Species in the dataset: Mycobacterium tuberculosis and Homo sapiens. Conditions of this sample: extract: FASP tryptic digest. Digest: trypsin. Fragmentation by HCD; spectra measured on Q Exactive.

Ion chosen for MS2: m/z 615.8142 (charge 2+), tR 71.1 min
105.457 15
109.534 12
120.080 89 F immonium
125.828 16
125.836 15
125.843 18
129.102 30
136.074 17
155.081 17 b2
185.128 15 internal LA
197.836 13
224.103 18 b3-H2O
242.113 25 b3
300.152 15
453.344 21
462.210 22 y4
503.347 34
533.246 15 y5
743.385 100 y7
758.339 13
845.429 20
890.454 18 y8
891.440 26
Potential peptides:
#1 GPSVFPLAPCSR: very strong
PTMs: none
Elemental formula: C55H87N15O15S
Calculated mass: 1229.6227 Da
Explained intensity: 55%
Bond coverage: 6 of 11
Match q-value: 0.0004